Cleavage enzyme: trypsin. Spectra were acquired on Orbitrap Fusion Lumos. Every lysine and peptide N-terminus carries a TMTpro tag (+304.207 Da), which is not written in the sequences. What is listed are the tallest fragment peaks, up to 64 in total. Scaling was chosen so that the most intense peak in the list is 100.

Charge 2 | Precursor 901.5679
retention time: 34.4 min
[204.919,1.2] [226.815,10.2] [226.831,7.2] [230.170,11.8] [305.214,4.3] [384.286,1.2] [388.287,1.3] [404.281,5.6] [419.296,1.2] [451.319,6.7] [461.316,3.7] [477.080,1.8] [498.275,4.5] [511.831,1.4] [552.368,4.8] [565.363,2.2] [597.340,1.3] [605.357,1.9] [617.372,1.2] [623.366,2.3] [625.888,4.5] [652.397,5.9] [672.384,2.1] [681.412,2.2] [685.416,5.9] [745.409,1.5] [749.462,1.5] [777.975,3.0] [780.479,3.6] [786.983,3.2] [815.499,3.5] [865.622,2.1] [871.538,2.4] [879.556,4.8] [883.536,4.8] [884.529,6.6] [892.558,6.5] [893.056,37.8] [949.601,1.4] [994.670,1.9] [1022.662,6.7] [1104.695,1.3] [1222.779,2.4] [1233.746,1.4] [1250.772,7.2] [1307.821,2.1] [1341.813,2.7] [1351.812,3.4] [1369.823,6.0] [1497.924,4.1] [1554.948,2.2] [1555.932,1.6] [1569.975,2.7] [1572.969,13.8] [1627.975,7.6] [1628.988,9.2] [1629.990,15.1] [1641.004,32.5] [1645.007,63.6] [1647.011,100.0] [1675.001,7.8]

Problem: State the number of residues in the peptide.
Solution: Residue count: 7.

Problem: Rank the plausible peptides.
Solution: RKEVETK
Chance of being right: 98%

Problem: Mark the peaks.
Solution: 451.32 [y1], 552.37 [y2], 681.41 [y3], 780.48 [y4], 1341.81 [y6], 461.32 [b1], 1022.66 [b3], 1250.77 [b5], 625.89 [b5^2+], 1351.81 [b6], 1104.70 [b4-17], 1233.75 [b5-17], 617.37 [b5-17^2+], 865.62 [a2], 994.67 [a3], 1222.78 [a5], 892.56 [parent-18^2+], 893.06 [parent-17^2+], 305.21 [whole tag]

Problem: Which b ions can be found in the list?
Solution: b1, b3, b5 and b6.